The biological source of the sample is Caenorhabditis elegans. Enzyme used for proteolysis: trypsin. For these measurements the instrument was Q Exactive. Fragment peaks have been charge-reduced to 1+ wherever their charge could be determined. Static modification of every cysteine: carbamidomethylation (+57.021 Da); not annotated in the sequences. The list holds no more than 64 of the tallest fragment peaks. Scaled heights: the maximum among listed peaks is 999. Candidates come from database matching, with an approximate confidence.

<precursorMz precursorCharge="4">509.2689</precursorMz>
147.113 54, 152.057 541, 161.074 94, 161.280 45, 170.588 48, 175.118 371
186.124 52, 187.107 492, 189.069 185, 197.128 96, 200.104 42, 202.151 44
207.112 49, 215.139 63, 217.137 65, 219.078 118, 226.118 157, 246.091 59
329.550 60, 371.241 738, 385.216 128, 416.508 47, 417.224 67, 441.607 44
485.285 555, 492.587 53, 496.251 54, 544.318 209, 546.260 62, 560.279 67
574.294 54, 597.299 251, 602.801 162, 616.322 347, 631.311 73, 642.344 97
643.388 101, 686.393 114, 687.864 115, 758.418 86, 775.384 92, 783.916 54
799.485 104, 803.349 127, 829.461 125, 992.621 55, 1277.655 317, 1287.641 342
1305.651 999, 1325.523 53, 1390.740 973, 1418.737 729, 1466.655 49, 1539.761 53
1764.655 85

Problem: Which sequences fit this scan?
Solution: IRDPDAPRPEGTIMNPVR (prob. 99%)

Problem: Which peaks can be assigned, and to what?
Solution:
ion	m/z
y1	175.118
y3++	186.124
internal-PV	197.128
internal-TI	215.139
internal-MN	246.091
y3	371.241
b3	385.216
y4	485.285
b10++	574.294
b5	597.299
b11++	602.801
y5	616.322
b14++	775.384
a12	1277.655
b12-H2O	1287.641
b12	1305.651
a13	1390.740
b13	1418.737

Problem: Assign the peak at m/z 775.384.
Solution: The peak at m/z 775.384 belongs to b14++, i.e. the first 14 residues (IRDPDAPRPEGTIM), charge 2+.

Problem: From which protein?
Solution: DMAP1-binding domain-containing protein (dip-2, A0A061AD00), residues 376 to 393.

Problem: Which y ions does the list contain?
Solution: y1, y3, y4 and y5.